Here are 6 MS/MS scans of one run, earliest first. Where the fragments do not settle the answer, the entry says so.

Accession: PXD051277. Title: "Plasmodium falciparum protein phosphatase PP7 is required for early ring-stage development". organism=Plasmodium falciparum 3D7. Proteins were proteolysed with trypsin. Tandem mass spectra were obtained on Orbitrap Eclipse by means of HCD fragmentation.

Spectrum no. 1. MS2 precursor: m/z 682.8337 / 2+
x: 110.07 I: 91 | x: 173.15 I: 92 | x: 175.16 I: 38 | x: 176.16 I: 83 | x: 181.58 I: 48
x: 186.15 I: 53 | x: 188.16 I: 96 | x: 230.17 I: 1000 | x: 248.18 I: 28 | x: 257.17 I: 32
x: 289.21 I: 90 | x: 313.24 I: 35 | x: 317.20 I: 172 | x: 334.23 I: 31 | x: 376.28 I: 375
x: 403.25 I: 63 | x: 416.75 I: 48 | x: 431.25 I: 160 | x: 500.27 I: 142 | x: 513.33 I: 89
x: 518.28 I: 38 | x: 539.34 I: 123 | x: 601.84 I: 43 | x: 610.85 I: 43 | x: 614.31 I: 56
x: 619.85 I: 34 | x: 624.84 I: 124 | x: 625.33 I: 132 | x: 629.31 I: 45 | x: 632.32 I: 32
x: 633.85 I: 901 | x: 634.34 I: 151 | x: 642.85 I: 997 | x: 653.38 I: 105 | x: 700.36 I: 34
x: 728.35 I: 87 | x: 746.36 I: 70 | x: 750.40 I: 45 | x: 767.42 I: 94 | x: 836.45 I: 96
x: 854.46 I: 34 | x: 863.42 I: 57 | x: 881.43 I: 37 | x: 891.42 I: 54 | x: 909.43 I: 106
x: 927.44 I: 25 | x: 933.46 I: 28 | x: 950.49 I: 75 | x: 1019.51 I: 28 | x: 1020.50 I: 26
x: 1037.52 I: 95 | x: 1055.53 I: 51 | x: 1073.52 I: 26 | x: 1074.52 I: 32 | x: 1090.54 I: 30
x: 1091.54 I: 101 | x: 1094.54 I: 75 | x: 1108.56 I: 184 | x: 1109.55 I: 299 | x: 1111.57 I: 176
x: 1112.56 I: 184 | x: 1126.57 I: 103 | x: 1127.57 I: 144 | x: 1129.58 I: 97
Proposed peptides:
#1 [+229.1629]-SNS[+79.9663]NNYK[+229.1629]: near certain
Peak assignments:
230.17 → whole tag
633.85 → parent-H3PO4^2
376.28 → y(1)
317.20 → b(1)
431.25 → b(2)
500.27 → b(3)-H3PO4
539.34 → y(2)
653.38 → y(3)
836.45 → y(5)-H3PO4
767.42 → y(4)
289.21 → a(1)
728.35 → b(5)-H3PO4
950.49 → y(6)-H3PO4
403.25 → a(2)
614.31 → b(4)-H3PO4
891.42 → b(6)-H3PO4
750.40 → y(4)-NH3

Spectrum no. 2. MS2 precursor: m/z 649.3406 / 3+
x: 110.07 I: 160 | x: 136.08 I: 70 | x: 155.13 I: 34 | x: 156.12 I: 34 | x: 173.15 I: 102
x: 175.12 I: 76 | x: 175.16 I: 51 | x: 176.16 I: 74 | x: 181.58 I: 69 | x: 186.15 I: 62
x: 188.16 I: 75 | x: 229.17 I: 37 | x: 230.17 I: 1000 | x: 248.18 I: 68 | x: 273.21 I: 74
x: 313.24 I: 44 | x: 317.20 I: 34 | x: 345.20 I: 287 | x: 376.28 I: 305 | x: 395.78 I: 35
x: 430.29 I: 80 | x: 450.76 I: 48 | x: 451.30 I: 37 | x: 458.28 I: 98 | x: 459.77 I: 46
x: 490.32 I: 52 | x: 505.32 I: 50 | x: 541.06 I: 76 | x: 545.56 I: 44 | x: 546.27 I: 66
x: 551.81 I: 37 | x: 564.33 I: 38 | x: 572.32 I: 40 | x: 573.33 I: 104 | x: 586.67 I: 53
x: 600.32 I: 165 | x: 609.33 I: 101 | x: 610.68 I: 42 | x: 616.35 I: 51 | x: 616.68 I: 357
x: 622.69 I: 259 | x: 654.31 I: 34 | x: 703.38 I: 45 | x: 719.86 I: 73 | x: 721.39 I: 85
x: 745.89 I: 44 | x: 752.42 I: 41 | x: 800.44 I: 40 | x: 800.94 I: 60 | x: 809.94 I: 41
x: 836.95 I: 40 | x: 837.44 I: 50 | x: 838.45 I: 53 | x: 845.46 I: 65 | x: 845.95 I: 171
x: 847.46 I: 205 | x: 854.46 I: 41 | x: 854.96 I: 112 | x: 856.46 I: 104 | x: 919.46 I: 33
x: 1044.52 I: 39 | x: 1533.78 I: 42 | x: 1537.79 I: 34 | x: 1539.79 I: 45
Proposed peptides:
#1 [+229.1629]-DINK[+229.1629]T[+79.9663]DSEEK[+229.1629]: likely
#2 [+229.1629]-DINK[+229.1629]TDS[+79.9663]EEK[+229.1629]: long shot
Peak assignments (top candidate):
230.17 → whole tag
616.68 → parent-H3PO4^3
376.28 → y(1)
345.20 → b(1)
458.28 → b(2)
721.39 → y(4)
430.29 → a(2)
616.35 → y(3)-H2O
505.32 → y(2)
703.38 → y(4)-H2O
752.42 → y(9)-H3PO4^2
572.32 → b(3)
564.33 → b(6)-H3PO4^2
317.20 → a(1)
654.31 → internal K[+229.1629]T[+79.9663]D
919.46 → y(6)-H3PO4

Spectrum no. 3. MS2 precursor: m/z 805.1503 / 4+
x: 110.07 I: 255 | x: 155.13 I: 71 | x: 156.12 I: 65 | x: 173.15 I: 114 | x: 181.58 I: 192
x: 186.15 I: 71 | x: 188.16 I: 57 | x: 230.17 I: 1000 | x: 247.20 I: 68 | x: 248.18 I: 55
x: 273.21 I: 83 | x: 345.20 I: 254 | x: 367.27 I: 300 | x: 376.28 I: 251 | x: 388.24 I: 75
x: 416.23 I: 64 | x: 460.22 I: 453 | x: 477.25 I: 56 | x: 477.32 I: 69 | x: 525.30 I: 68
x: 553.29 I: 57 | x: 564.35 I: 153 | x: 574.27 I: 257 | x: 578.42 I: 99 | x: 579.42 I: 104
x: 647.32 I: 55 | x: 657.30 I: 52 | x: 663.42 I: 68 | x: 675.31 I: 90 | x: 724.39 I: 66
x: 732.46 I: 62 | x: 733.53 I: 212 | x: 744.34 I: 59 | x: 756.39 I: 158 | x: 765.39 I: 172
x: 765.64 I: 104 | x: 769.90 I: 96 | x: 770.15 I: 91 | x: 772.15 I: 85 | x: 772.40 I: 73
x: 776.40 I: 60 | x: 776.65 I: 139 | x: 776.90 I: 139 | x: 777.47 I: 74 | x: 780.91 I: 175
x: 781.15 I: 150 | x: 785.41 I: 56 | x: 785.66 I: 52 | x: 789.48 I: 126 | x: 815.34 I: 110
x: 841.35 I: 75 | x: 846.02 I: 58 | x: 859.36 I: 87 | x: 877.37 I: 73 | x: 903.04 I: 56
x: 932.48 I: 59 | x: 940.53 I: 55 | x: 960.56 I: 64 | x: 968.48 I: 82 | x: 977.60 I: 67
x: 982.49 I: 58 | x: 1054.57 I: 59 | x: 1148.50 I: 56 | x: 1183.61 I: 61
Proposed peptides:
#1 [+229.1629]-DDNTS[+79.9663]DNNNNNINK[+229.1629]EEDK[+229.1629]K[+229.1629]: very likely
#2 [+229.1629]-DDNT[+79.9663]SDNNNNNINK[+229.1629]EEDK[+229.1629]K[+229.1629]: long shot
Peak assignments (top candidate):
230.17 → whole tag
460.22 → b(2)
367.27 → y(2)^2
574.27 → b(3)
345.20 → b(1)
376.28 → y(1)
733.53 → y(2)
789.48 → y(7)^2
675.31 → b(4)
859.36 → b(6)-H3PO4
977.60 → y(4)
732.46 → y(6)^2
744.34 → b(5)-H3PO4
846.02 → y(8)^2
903.04 → y(9)^2
647.32 → a(4)
657.30 → b(4)-H2O

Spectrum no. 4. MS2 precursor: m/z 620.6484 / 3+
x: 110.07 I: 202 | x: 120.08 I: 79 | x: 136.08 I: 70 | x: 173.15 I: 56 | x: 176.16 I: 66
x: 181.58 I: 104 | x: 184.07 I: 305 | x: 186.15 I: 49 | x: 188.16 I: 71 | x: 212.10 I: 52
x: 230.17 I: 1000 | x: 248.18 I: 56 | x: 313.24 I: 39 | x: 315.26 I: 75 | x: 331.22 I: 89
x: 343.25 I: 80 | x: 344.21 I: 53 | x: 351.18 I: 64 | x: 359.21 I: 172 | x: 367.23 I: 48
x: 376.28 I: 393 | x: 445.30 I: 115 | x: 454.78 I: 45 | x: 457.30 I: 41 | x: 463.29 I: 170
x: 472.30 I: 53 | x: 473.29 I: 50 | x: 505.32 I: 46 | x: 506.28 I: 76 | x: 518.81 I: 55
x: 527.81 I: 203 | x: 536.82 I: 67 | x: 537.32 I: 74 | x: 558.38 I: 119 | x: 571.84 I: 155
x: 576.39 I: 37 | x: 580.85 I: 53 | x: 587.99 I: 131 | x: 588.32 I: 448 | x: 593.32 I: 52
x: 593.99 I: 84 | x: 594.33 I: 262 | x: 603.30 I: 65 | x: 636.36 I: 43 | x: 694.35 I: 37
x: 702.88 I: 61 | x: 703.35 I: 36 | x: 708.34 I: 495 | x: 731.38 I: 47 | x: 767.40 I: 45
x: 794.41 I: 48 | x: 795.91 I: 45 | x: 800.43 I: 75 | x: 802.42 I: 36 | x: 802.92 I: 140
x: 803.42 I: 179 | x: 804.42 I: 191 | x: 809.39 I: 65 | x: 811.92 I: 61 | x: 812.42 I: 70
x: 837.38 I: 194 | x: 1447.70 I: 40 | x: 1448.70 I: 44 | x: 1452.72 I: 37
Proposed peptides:
#1 [+229.1629]-EFSDEPNRLS[+79.9663]K[+229.1629]: near certain
Peak assignments:
230.17 → whole tag
708.34 → b(4)
376.28 → y(1)
527.81 → y(7)-H3PO4^2
837.38 → b(5)
359.21 → b(1)
463.29 → y(6)-H3PO4^2
587.99 → parent-H3PO4^3
558.38 → y(3)-H3PO4
445.30 → y(2)-H3PO4
331.22 → a(1)
120.08 → F immonium
506.28 → b(2)
809.39 → a(5)
593.32 → b(3)

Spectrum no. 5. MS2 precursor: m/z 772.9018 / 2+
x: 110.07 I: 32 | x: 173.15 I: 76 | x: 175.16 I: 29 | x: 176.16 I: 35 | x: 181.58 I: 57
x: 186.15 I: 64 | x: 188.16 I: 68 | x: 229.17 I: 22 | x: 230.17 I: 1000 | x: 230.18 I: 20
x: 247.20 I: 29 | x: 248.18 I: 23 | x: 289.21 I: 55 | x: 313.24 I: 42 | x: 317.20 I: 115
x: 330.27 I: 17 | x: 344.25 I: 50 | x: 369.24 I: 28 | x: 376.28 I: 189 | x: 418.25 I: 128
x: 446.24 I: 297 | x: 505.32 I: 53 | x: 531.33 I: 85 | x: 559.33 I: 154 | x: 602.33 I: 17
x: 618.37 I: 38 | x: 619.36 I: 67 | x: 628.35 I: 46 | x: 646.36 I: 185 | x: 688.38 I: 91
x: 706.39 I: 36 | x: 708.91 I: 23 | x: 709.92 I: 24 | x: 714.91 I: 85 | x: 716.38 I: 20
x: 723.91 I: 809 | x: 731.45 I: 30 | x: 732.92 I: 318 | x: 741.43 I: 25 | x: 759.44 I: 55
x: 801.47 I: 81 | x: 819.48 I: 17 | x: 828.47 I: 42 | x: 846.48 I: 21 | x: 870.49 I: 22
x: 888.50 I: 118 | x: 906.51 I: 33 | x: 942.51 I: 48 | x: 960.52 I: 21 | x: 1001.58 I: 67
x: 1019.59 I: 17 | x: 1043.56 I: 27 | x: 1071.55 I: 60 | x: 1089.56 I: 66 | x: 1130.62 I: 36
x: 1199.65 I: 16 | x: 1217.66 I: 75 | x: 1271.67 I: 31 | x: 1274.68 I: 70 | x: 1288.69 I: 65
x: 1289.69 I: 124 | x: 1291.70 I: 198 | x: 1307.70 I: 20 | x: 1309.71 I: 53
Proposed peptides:
#1 [+229.1629]-SELSLS[+79.9663]NEK[+229.1629]: near certain
Peak assignments:
230.17 → whole tag
723.91 → parent-H3PO4^2
446.24 → b(2)
376.28 → y(1)
646.36 → b(4)
559.33 → b(3)
418.25 → a(2)
888.50 → y(6)-H3PO4
317.20 → b(1)
688.38 → y(4)-H3PO4
531.33 → a(3)
801.47 → y(5)-H3PO4
619.36 → y(3)
1001.58 → y(7)-H3PO4
1071.55 → b(8)-H3PO4
759.44 → b(5)
289.21 → a(1)
505.32 → y(2)
942.51 → b(7)-H3PO4
628.35 → b(4)-H2O
828.47 → b(6)-H3PO4
618.37 → a(4)
1130.62 → y(8)-H3PO4
731.45 → a(5)
741.43 → b(5)-H2O
602.33 → y(3)-NH3

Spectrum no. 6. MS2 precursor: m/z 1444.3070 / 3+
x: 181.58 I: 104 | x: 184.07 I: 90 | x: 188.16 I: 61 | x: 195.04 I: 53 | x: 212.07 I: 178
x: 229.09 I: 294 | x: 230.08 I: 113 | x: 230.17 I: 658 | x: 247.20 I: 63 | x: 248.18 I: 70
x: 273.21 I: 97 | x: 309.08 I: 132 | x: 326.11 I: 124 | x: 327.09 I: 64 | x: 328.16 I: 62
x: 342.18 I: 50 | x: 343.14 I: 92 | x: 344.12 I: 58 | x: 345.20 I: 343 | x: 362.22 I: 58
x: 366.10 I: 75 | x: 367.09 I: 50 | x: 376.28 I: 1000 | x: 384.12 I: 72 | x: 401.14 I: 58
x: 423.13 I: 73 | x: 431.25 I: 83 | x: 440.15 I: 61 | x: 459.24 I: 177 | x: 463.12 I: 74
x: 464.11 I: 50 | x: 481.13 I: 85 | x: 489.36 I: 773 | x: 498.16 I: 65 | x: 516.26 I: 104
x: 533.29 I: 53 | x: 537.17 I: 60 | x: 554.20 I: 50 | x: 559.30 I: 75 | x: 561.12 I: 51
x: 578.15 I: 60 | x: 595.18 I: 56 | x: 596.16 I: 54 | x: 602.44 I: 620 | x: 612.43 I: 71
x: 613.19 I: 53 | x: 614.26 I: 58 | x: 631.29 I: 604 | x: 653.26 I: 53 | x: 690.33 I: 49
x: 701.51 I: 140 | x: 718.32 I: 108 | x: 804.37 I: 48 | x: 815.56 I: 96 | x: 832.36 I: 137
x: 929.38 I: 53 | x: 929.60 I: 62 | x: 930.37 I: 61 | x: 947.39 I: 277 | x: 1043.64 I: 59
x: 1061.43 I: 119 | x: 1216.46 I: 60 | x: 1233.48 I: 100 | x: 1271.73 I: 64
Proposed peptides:
#1 [+229.1629]-DNGDSNDNGDNNNDNGDNNDNGDNNIINNNNNVIIK[+229.1629]: very likely
Peak assignments:
376.28 → y(1)
489.36 → y(2)
230.17 → whole tag
602.44 → y(3)
631.29 → b(4)
345.20 → b(1)
229.09 → internal NN
947.39 → b(7)
459.24 → b(2)
701.51 → y(4)
832.36 → b(6)
1061.43 → b(8)
230.08 → internal ND
718.32 → b(5)
516.26 → b(3)
1233.48 → b(10)
815.56 → y(5)
343.14 → internal NNN
431.25 → a(2)
1271.73 → y(9)
929.60 → y(6)
328.16 → internal NNV
930.37 → b(7)-NH3
1216.46 → b(10)-NH3
1043.64 → y(7)
614.26 → b(4)-NH3
344.12 → internal NDN
401.14 → internal NDNG
929.38 → b(7)-H2O
342.18 → internal NNI
690.33 → a(5)
804.37 → a(6)